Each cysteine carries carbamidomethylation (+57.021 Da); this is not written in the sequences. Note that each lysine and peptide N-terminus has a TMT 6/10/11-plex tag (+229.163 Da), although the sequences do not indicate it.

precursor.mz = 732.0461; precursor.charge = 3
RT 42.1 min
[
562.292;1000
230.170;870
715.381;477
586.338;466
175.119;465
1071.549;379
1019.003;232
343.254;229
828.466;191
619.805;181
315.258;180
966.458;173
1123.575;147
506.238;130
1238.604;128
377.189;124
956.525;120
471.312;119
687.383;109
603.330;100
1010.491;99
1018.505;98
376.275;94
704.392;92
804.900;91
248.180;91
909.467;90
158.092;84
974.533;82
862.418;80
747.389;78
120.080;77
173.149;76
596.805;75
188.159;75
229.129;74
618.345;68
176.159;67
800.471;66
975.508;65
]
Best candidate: LQDEIQN(+0.98)MKEEMAR
Probability correct: 0.99
Other possibilities: none in contention
Monoisotopic mass: 2193.1175 Da
Precursor error: -0.5 ppm
Matched intensity: 80%
Bonds covered: 10 of 13
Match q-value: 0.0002
Protein match: Vimentin (VIM, P08670)
Residues: 365-378
Measured neutral mass: 2193.116 Da
Order not fixed by the main ion series: M8-E10, M12-A13
Interpreted peaks:
y7^2+	562.292
cleaved tag	230.170
b4	715.381
b3	586.338
y1	175.119
b7	1071.549
b1	343.254
b5	828.466
y8^2+	619.805
a1	315.258
y7	1123.575
y4	506.238
y8	1238.604
b6	956.525
b2	471.312
a4	687.383
y11^2+	804.900
b11^2+	909.467
y1-NH3	158.092
y6-H2O	974.533
y12^2+	862.418
int MKEE	747.389
y2-NH3	229.129
int MKE	618.345
a5	800.471
y6-NH3	975.508

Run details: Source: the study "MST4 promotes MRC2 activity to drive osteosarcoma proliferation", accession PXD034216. The sample was taken from Homo sapiens. The sample: strain: SaOS-2; material: osteosarcoma cells; tmt mix: MST4 overexpression and empty vector control, three replicates each. enzyme=trypsin. Mass spectrometer: Orbitrap Fusion. Fragmentation method: HCD.